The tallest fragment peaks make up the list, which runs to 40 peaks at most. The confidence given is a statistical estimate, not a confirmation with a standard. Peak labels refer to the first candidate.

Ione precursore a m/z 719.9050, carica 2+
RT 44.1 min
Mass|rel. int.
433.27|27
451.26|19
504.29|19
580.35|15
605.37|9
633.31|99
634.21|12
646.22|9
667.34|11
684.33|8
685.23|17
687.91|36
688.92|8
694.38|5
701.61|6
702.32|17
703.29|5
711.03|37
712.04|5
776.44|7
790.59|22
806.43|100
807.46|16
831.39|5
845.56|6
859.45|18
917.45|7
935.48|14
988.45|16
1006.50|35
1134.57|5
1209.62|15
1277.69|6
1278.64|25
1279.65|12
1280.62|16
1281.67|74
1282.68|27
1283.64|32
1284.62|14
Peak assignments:
451.26	y1
580.35	y2
806.43	y4
935.48	y5
1006.50	y6
433.27	b1
504.29	b2
633.31	b3
859.45	b5
988.45	b6
917.45	y5-H2O
605.37	a3
831.39	a5
711.03	prec-H2O++
634.21	b3 13C
807.46	y4 13C
Proposed peptide: (+304.21)-QAEPEEK(+304.21)
Estimated confidence: 0.98
Molecular formula: C50[13C]14H105N11[15N]4O21 | Share of listed intensity explained: 54% | Cleavages seen: 5 of 6 | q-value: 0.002 | Organism: Homo sapiens | Observed mass: 1437.795 Da | Order not fixed by the main ion series: P4-E5

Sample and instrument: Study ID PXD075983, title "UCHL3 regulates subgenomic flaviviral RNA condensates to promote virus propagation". Biological source: Homo sapiens. Recorded for this sample: strain: HEK293; material: streptavidin pulldown of cell lysate; extract: biotinylated proteins (BASU proximity labelling, streptavidin enrichment); mixed conditions: ZIKV sfRNA-BoxB or control RNA motif, Zika virus or mock infection. The protease here was trypsin. Fragment spectra were generated by CID and measured on Q Exactive HF. Fragment tolerance: 0.5 m/z.